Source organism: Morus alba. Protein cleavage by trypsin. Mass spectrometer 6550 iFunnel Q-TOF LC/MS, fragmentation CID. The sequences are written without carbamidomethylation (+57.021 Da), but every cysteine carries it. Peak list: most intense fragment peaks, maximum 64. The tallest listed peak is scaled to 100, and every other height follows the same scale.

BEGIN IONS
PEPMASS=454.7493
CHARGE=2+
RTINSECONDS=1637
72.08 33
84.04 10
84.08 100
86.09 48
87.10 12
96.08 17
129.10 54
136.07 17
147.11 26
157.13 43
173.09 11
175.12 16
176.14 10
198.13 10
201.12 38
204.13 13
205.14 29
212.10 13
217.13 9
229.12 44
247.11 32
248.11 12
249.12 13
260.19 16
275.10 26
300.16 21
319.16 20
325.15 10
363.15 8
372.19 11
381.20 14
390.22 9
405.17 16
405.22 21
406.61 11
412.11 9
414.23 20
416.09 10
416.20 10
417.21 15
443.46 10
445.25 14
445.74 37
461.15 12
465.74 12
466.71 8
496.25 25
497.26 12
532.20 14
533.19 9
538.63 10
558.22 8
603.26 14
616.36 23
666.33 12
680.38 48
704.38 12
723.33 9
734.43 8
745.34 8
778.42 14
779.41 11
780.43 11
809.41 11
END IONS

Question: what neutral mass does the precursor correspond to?
Evaluating 2 × (m/z − 1.00728) gives 907.484 Da.

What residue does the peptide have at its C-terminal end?
Arginine, i.e. R.

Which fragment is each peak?
175.12 (y1), 496.25 (y4), 680.38 (y6), 809.41 (y7), 229.12 (b2), 300.16 (b3), 201.12 (a2), 445.74 (prec-18(2+)), 72.08 (imm(V)), 86.09 (imm(L/I))

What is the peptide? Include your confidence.
VEALSAYR
Probability: 0.90
Other possibilities: nothing close

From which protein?
Complex 1 LYR protein domain-containing protein (L484_006191, W9S1Y8, Morus notabilis), residues 4 to 11.

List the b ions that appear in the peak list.
b2 and b3.

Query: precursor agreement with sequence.
We calculate m/z 454.7454, so the error is +8.5 ppm.

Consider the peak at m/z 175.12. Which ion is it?
m/z 175.12 is labelled y1, which refers to the last residue (R), charge 1+.